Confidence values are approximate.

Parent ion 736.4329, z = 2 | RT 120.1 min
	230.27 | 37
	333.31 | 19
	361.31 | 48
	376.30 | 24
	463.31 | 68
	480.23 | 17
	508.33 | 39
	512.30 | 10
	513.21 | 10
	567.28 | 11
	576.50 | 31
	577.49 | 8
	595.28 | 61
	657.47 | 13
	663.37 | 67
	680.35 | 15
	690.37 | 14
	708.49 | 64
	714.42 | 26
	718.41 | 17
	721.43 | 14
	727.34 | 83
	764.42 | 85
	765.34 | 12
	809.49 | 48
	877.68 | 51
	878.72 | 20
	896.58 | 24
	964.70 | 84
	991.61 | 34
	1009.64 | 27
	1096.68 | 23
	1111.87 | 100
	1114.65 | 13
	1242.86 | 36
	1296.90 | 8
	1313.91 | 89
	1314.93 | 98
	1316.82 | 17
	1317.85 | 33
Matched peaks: 333.31 = a1, 361.31 = b1, 376.30 = y1, 463.31 = y2, 480.23 = a2, 508.33 = b2, 567.28 = a3, 576.50 = y3, 577.49 = y3 M+1, 595.28 = b3, 663.37 = y4, 690.37 = b4-H2O, 708.49 = b4, 727.34 = parent-H2O++, 764.42 = y5, 765.34 = y5 M+1, 809.49 = b5, 877.68 = y6, 878.72 = y6 M+1, 896.58 = b6, 964.70 = y7, 991.61 = b7-H2O, 1009.64 = b7, 1096.68 = b8, 1111.87 = y8
Top hit: [+229.1629]-MFSLTSLSK[+229.1629] - near certain, 99%
Chemical formula: C61[13C]8H116N12[15N]2O18S
Matched intensity: 71%
Bonds covered: 8 of 8
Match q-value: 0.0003
Species: Paratrimastix pyriformis
Precursor neutral mass: 1470.851 Da
Residues the ladder does not order: none

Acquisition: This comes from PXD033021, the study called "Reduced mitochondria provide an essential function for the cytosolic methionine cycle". The material is from Paratrimastix pyriformis. Sample details: material: cells; tmt channels: differential centrifugation subcellular fractions (LOPIT). Protease: trypsin. Acquisition: CID on Orbitrap Fusion. Fragment masses are of low resolution, good to about 0.5 m/z.